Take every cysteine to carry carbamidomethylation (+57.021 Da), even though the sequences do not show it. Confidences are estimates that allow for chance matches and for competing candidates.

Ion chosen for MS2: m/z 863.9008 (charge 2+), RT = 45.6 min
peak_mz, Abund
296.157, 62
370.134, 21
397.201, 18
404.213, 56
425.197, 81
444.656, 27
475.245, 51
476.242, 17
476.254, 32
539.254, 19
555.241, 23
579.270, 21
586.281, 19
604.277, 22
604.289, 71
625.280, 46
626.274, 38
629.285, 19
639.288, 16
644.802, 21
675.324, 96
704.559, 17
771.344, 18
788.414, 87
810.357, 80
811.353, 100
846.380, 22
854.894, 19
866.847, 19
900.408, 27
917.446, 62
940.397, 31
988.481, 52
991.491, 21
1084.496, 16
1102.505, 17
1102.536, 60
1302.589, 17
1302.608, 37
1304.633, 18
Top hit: [Gln->pyro-Glu]-QALEEANAELAEAQEK
Posterior probability: 99%
Modifications: cyclisation to pyroglutamate on the N-terminus
Theoretical neutral mass: 1725.8057 Da
Mass error: -10.8 ppm
Intensity explained: 60%
Backbone bonds with an ion: 10 of 15
Measured neutral mass: 1725.787 Da
Order not shown by the fragments: Q1-L3, E5-A6, Q14-K16
Identified fragments: 675.324 y6, 788.414 y7, 425.197 b4, 810.357 b8, 604.289 y5, 917.446 y8, 296.157 b3, 1102.536 y10, 404.213 y3, 988.481 y9, 475.245 y4, 625.280 b6, 1302.608 y12, 900.408 y8-NH3, 586.281 y5-H2O, 854.894 prec-H2O 2+

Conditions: Conditions of this sample: organism: Macaca fascicularis; material: sperm. Enzyme used for proteolysis: trypsin. MS/MS acquired on timsTOF Pro.